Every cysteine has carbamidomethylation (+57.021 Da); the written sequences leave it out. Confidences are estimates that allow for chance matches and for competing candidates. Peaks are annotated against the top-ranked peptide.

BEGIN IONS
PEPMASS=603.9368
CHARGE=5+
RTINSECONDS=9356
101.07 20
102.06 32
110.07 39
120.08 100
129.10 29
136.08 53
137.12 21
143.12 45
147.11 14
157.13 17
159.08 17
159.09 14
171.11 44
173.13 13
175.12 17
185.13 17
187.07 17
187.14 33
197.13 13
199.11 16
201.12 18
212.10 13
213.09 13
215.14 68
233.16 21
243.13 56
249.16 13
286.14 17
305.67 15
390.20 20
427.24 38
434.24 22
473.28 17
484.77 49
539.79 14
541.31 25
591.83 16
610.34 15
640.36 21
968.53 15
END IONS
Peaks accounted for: 101.07 -> immonium Q | 102.06 -> immonium E | 110.07 -> immonium H | 120.08 -> immonium F | 136.08 -> immonium Y | 143.12 -> int(GL-CO) | 157.13 -> int(IA-CO) | 171.11 -> int(GL) | 173.13 -> int(LS-CO) | 175.12 -> y_1 | 185.13 -> int(IA) | 199.11 -> int(PT) | 201.12 -> int(LS) | 215.14 -> a_2 | 243.13 -> b_2 | 286.14 -> int(SPT) | 305.67 -> y_5++ | 390.20 -> b_3 | 427.24 -> y_12+++ | 434.24 -> y_8++ | 473.28 -> y_4 | 484.77 -> y_9++ | 541.31 -> y_10++ | 591.83 -> y_11++ | 610.34 -> y_5 | 640.36 -> y_12++ | 968.53 -> y_9
Best hit: LEFLYDKLREQTLSPTITSGLHNIAR, 90%
Modified residues: none
Precursor mass error: +9.5 ppm
Taxon: Homo sapiens
Measured neutral mass: 3014.648 Da

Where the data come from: Sample species: Homo sapiens. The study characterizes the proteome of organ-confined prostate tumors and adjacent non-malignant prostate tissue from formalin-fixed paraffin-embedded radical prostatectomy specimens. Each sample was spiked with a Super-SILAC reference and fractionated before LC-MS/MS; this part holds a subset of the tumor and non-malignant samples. Experimental condition: material: prostate tissue (FFPE radical prostatectomy); extract: whole cell protein extract, SAX fractionated; method: Super-SILAC spike-in reference, Q Exactive. Protease: trypsin. Dissociation method: HCD.